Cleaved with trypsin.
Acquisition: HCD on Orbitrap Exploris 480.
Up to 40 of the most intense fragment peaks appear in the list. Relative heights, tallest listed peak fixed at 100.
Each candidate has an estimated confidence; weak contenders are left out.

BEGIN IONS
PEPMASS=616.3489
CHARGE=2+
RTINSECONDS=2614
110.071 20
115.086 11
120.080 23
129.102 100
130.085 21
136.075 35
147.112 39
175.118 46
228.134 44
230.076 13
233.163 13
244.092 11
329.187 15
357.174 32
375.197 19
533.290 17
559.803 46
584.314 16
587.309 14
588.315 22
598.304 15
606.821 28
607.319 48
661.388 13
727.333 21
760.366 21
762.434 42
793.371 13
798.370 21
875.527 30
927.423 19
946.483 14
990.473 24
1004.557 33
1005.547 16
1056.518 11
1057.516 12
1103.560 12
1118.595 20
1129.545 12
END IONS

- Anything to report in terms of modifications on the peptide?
  Modifications to report: none.

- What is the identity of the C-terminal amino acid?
  Lysine, K.

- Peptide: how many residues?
  Its length is 11 residues.

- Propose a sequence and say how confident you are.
  INELTKGESLK 0.99

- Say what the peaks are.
  * 129.102 = y1-H2O
* 130.085 = y1-NH3
* 147.112 = y1
* 228.134 = b2
* 357.174 = b3
* 533.290 = y5
* 559.803 = y10(2+)
* 661.388 = y6
* 762.434 = y7
* 875.527 = y8
* 1004.557 = y9
* 1118.595 = y10